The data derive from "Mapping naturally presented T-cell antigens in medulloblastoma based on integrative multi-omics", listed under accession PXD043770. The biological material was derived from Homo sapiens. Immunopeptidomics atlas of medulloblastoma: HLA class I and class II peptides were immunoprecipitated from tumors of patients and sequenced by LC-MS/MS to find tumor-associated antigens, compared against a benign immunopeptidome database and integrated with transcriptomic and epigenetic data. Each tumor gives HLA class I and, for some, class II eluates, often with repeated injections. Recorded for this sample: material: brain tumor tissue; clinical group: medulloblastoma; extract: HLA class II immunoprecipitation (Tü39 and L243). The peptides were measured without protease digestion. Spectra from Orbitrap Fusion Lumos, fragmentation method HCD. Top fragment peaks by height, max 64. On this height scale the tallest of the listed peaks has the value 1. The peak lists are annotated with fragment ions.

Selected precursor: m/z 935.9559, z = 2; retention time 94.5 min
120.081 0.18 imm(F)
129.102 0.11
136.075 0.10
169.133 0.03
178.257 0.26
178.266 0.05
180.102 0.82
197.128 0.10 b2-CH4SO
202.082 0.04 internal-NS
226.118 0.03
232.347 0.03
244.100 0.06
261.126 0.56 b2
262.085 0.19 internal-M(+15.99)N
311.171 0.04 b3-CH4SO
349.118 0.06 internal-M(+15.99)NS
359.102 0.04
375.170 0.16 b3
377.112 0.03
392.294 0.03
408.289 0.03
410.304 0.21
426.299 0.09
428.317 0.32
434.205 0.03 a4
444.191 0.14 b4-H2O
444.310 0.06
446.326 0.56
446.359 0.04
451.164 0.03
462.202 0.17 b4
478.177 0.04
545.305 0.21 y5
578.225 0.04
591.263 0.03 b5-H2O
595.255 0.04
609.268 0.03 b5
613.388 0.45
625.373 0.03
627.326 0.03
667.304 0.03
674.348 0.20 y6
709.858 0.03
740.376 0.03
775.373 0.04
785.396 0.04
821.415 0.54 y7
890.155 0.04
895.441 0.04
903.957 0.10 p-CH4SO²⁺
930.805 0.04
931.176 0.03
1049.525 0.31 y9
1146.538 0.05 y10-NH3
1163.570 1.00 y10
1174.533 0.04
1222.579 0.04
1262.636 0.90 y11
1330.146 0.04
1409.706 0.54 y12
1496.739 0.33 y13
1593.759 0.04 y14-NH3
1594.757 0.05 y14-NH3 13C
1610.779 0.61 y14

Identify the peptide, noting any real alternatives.
- IM(+15.99)NSFVNDIFERIAGE (99%)

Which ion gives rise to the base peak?
The peak at m/z 1163.570 belongs to y10, i.e. the last 10 residues (NDIFERIAGE), charge 1+.

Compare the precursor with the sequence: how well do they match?
The calculated m/z equals 935.9538; accordingly, the error equals +2.2 ppm.

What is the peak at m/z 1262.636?
m/z 1262.636 is due to y11, that is, the last 11 residues (VNDIFERIAGE), charge 1+.

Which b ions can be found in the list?
b2, b3, b4 and b5.